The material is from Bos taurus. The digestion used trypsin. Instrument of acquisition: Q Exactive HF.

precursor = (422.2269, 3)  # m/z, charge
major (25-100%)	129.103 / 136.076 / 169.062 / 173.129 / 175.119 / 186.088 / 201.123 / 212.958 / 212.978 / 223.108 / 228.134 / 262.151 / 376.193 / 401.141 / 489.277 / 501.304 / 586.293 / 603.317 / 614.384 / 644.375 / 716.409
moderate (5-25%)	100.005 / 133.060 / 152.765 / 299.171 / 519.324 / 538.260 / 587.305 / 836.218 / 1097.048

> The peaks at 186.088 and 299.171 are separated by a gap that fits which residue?
Measured gap 113.083 versus residue mass 113.084: a match to leucine or isoleucine (L/I).

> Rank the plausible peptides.
GQISYINLNSR (high)

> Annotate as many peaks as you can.
- y1, 175.119
- y2, 262.151
- y3, 376.193
- y4, 489.277
- y5, 603.317
- y6, 716.409
- b2, 186.088
- b3, 299.171
- y5-NH3, 586.293
- b2-NH3, 169.062
- int(IS-CO), 173.129
- int(IS), 201.123
- int(IN), 228.134
- imm Y, 136.076

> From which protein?
Low-density lipoprotein receptor-related protein 2 (LRP2, F1N6H1), residues 2440 to 2450.

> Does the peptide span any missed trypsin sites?
None.